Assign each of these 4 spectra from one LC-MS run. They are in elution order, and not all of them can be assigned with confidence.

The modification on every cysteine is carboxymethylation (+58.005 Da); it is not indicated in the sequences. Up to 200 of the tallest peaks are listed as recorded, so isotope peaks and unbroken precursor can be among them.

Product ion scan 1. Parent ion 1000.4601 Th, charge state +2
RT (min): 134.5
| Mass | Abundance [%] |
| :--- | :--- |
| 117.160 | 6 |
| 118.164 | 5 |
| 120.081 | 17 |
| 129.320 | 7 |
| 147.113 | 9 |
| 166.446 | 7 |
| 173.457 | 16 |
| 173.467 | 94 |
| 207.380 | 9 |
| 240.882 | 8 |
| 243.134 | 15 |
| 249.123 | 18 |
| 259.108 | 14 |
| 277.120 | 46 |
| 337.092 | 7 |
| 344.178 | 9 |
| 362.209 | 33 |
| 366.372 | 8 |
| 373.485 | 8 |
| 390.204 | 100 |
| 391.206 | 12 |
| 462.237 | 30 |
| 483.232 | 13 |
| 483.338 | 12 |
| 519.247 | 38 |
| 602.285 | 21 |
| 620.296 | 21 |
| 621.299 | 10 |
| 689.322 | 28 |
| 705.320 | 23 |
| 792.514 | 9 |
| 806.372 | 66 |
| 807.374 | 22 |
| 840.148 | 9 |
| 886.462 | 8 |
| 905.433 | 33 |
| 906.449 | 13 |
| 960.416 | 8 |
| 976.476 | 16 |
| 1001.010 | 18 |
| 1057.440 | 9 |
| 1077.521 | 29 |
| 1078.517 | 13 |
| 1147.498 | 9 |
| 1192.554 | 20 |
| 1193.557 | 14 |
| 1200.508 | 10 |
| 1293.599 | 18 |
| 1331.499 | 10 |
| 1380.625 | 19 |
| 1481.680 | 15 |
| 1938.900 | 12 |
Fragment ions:
147.113 → y1+
462.237 → y3+
705.320 → y5+
806.372 → y6+
905.433 → y7+
976.476 → y8+
1077.521 → y9+
1192.554 → y10+
1293.599 → y11+
1380.625 → y12+
1481.680 → y13+
277.120 → b2+
390.204 → b3+
519.247 → b4+
620.296 → b5+
259.108 → b2-H2O+
602.285 → b5-H2O+
689.322 → b6-H2O+
249.123 → a2+
362.209 → a3+
243.134 → int LE
120.081 → F immonium
391.206 → b3+ 13C
621.299 → b5+ 13C
807.374 → y6+ 13C
1078.517 → y9+ 13C
1193.557 → y10+ 13C
Best match: (+27.99)-TFLETSTDTAVTNEWEK, probability 85%
Elemental formula: C87H130N20O34
Intensity explained: 68%
Backbone bonds with an ion: 13 of 16
From protein: Band 4.1-like protein 3 (EPB41L3, Q9Y2J2)
Species: Homo sapiens
Order not shown by the fragments: T1-F2, N13-E14, W15-E16

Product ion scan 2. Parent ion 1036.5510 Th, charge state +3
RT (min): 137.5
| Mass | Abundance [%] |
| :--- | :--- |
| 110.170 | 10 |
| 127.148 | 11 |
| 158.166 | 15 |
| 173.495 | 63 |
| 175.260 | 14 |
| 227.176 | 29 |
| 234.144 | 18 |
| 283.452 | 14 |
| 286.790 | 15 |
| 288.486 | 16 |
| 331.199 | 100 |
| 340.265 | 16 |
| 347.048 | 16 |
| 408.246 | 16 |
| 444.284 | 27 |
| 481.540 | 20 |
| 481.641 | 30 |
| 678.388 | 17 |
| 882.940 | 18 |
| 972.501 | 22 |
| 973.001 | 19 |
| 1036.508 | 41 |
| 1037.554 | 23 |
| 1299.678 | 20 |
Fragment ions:
234.144 → y2+
331.199 → y3+
444.284 → y4+
678.388 → y6+
227.176 → b2+
340.265 → b3+
Best match: ILITQEKPSAEFITLNDCLQLAYLPSK isolated at M+1, probability 60%

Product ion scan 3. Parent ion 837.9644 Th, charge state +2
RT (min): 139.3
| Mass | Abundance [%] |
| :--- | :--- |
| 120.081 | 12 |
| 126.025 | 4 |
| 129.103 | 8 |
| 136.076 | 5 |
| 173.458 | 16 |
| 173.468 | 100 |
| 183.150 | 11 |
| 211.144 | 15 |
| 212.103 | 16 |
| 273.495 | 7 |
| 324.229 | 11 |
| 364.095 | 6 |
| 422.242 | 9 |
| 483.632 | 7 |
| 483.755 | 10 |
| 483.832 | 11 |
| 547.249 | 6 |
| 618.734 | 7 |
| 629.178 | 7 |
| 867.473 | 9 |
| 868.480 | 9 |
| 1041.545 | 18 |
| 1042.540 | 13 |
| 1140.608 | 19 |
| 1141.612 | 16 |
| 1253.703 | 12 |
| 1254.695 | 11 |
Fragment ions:
867.473 → y7+
1041.545 → y9+
1140.608 → y10+
1253.703 → y11+
212.103 → b2+
422.242 → b4+
324.229 → int PII
120.081 → F immonium
868.480 → y7+ 13C
1042.540 → y9+ 13C
1141.612 → y10+ 13C
1254.695 → y11+ 13C
Best match: PNPIIVSSPLSTFFR, probability 90%
Elemental formula: C79H123N19O21
Intensity explained: 41%
Backbone bonds with an ion: 5 of 14
From protein: Teneurin-3 (TENM3, Q9P273)
Species: Homo sapiens
Order not shown by the fragments: P1-N2, P3-I4, P9-R15

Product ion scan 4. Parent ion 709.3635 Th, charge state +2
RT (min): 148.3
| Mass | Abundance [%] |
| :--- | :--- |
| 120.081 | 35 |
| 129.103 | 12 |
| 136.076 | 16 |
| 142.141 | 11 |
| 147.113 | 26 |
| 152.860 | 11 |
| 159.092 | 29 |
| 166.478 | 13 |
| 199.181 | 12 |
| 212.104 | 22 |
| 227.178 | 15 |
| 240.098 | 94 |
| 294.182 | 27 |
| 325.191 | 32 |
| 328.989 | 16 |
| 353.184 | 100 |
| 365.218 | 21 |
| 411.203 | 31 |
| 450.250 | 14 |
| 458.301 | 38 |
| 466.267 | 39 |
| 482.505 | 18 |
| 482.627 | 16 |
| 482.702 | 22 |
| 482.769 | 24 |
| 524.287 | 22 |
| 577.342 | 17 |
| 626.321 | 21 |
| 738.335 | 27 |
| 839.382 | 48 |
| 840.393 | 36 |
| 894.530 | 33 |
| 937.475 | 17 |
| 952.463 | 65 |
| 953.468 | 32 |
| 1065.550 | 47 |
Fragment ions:
147.113 → y1+
294.182 → y2+
365.218 → y3+
738.335 → y6+
839.382 → y7+
952.463 → y8+
1065.550 → y9+
240.098 → b2+
353.184 → b3+
466.267 → b4+
129.103 → y1-H2O+
212.104 → a2+
325.191 → a3+
199.181 → int LL-CO
227.178 → int LL
120.081 → F immonium
953.468 → y8+ 13C
Best match: (+27.99)-NPLLITEEDAFK, probability 90%
Elemental formula: C64H100N14O22
Intensity explained: 62%
Backbone bonds with an ion: 8 of 11
From protein: Switch-associated protein 70 (SWAP70, Q9UH65)
Species: Homo sapiens
Order not shown by the fragments: N1-P2, E7-D9

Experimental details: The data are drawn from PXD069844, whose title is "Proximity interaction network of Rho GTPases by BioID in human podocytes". organism=Homo sapiens. Recorded for this sample: material: immortalized podocytes, streptavidin pulldown; treatment: BioID bait Rac1; genotype: nucleotide-free mutant. Proteolysis: trypsin. The data come from Orbitrap Fusion.